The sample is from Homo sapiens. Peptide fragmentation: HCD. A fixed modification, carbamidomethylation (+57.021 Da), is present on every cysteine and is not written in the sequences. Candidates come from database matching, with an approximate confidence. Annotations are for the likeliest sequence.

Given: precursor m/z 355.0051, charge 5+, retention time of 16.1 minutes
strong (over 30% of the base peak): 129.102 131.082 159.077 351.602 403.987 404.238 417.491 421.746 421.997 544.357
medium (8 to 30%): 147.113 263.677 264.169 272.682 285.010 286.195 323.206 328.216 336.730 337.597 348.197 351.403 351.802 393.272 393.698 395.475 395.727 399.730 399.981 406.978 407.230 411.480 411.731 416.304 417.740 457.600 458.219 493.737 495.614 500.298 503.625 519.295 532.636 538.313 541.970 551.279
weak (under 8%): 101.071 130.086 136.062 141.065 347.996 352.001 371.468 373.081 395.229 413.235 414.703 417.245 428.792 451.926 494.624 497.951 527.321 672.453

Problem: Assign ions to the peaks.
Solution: 147.113 y1 +K | 544.357 y4 +QLR | 272.682 y4²⁺ | 672.453 y5 +K | 336.730 y5²⁺ | 393.272 y6²⁺ +I | 428.792 y7²⁺ +A | 286.195 y7³⁺ | 457.600 y11³⁺ | 500.298 y12³⁺ +K | 538.313 y13³⁺ +N | 337.597 y14⁵⁺ +A | 159.077 b2 +SA | 393.698 b7²⁺ | 458.219 b8²⁺ +E | 493.737 b9²⁺ +A | 129.102 y1-H2O | 130.086 y1-NH3 | 264.169 y4-NH3²⁺ | 328.216 y5-NH3²⁺ | 141.065 b2-H2O | 131.082 a2 | 351.403 p-H2O⁵⁺ | 351.602 p-NH3⁵⁺ | 101.071 imm. Q | 351.802 p-NH3⁵⁺ isotope | 352.001 p-NH3⁵⁺ 2nd isotope

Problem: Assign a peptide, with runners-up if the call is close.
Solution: SANKNRDEAIKQLRK - confident